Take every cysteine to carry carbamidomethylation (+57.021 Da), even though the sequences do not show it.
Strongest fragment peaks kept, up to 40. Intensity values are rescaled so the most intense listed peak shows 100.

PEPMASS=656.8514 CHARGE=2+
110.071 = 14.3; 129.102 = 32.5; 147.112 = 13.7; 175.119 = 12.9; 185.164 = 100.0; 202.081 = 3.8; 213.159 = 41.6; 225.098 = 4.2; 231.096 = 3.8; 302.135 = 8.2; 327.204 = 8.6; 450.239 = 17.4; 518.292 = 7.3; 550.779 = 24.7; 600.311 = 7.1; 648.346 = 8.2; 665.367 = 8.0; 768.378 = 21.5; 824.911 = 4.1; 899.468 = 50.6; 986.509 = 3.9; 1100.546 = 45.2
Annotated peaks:
* 110.071 = Imm-H
* 129.102 = y1-H2O+
* 147.112 = y1+
* 185.164 = a2+
* 202.081 = int NS
* 213.159 = b2+
* 327.204 = b3+
* 450.239 = y8++
* 518.292 = y5+
* 550.779 = y10++
* 600.311 = y11++
* 648.346 = b6+
* 665.367 = y6+
* 899.468 = y8+
* 986.509 = y9+
* 1100.546 = y10+
Sequence: LVNSPHFGLSNK
Assignment confidence: 99%
Also possible: none in contention
Modifications: none
Chemical formula: C59H93N17O17
Calculated monoisotopic mass: 1311.6935 Da
Error: -4.0 ppm
Share of listed intensity explained: 88%
Bond coverage: 7 of 11
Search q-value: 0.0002
Source protein: HDOD domain-containing protein (PP_5126, Q88CQ4)
Observed mass: 1311.688 Da
Residues whose order the peaks leave open: P5-H6, G8-N11

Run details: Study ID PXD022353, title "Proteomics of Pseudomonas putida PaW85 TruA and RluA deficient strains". Sample from Pseudomonas putida KT2440. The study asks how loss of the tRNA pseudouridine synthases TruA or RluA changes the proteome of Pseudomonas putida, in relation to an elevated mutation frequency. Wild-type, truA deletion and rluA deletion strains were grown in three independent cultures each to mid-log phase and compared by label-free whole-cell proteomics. Experimental condition: strain: PaW85 (KT2440 isogenic); material: whole cells; genotype: truA deletion; medium: M9 glucose + casamino acids; time: mid-log phase. Peptides were generated by digestion with trypsin. Measured on LTQ Orbitrap XL.